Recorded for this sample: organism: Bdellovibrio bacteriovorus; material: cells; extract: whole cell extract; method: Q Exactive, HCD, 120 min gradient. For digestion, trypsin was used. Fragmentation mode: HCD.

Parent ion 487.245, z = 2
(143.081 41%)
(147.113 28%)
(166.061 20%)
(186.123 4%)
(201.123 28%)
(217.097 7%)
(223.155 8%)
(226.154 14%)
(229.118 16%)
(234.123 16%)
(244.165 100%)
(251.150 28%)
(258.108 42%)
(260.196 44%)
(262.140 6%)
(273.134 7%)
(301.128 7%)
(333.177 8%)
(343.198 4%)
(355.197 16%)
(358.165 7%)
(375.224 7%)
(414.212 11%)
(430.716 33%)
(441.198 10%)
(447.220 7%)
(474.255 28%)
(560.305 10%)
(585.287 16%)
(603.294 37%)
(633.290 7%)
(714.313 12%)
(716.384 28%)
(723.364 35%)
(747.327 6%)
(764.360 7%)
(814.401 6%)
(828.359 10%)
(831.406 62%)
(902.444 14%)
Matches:
#1 AADLETEPK | 0.99
PTMs: none; Cleavages seen: 7 of 8; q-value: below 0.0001; Protein's organism: Bdellovibrio bacteriovorus
Identified fragments: 147.113 (y1) | 244.165 (y2) | 474.255 (y4) | 603.294 (y5) | 716.384 (y6) | 831.406 (y7) | 902.444 (y8) | 143.081 (b2) | 258.108 (b3) | 226.154 (y2-H2O) | 355.197 (y3-H2O) | 229.118 (y4-NH3^2+) | 585.287 (y5-H2O)
Probable second peptide in the scan: IHYLNADK/2 at m/z 487.26, with 251.150 (b2) | 262.140 (y2) | 333.177 (y3) | 414.212 (b3) | 447.220 (y4) | 560.305 (y5) | 723.364 (y6)